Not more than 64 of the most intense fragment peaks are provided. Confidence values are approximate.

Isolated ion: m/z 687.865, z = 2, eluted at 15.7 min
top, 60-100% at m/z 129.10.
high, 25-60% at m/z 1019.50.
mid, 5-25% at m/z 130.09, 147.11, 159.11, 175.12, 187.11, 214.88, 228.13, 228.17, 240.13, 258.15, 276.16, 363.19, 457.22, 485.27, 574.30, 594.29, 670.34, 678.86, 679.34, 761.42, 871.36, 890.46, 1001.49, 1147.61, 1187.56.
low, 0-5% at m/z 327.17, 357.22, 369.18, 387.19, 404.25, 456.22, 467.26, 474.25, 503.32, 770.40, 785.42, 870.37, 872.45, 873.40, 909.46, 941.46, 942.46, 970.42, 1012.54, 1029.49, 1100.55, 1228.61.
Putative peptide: GAVKEEGVNKSEK
Certainty: very strong
Elemental formula: C57H99N17O22 | Explained intensity: 68% | Protein match: Poly [ADP-ribose] polymerase (Parp1, Q921K2) | Residues: 509-521 | Taxon: Mus musculus | Stretches of unproven order: G1-V3, G7-V8, N9-K10
What each peak is: {"y1-H2O": 129.10, "y9": 1019.50, "prec-NH3²⁺": 679.34, "y1": 147.11, "y10²⁺": 574.30, "y8": 890.46, "y2-H2O": 258.15, "prec-H2O²⁺": 678.86, "y7": 761.42, "y2": 276.16, "y10": 1147.61, "y3": 363.19, "internal VK": 228.17, "b5": 485.27, "y9-H2O": 1001.49, "y1-NH3": 130.09, "b3": 228.13, "y8-H2O": 872.45, "b5-H2O": 467.26, "b10": 1012.54, "y4-NH3": 474.25, "b8": 770.40, "b12": 1228.61, "b7-H2O²⁺": 327.17, "internal VKE": 357.22, "internal KEE": 387.19}

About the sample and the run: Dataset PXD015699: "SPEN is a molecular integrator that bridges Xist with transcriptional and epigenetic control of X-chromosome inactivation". The sample is from Mus musculus. Conditions of this sample: material: nuclear extract; extract: GFP-trap immunoprecipitate. The proteins underwent trypsin digestion. How were the spectra acquired? On Q Exactive HF-X, using HCD.